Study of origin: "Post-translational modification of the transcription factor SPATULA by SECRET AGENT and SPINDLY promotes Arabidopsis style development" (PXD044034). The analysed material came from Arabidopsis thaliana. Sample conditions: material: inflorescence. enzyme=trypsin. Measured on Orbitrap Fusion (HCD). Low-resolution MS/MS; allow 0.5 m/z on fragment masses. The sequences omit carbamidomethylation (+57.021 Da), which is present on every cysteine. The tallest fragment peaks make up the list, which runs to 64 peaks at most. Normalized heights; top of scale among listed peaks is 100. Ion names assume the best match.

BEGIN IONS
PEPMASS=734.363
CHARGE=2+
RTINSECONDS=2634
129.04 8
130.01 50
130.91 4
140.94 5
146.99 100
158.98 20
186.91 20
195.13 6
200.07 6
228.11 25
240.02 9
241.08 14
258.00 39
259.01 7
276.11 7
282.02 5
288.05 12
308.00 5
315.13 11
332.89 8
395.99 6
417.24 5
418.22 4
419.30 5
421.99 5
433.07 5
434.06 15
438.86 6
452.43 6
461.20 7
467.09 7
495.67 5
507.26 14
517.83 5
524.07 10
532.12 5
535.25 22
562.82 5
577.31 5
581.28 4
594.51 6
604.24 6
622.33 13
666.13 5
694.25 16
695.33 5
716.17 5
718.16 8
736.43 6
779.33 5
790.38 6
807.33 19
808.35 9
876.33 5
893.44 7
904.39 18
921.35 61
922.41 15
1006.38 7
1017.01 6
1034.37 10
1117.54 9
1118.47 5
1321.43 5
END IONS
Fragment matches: y1 146.99, y2 276.11, y4 434.06, b2 228.11, b5 535.25, b6 622.33, b7 736.43, b8 807.33, b9 921.35, b10 1034.37, b13 1321.43, y1-H2O 129.04, y2-H2O 258.00, y3-H2O 315.13, b6-H2O 604.24, b7-H2O 718.16, b8-NH3 790.38, b9-NH3 904.39, b11-H2O 1117.54, a2 200.07, a5 507.26, a8 779.33, a9 893.44, y1-NH3 or y2-NH3^2 130.01, b8 13C 808.35, b9 13C 922.41
Peptide: LNIGHSNANITGEQ, probability 99%
Calculated mass: 1466.7114 Da; Share of listed intensity explained: 65%; Cleavages seen: 9 of 13; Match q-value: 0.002; Neutral mass: 1466.711 Da; Cleavage: one end was not made by the enzyme; Residues the ladder does not order: L1-N2, I3-H5, T11-G12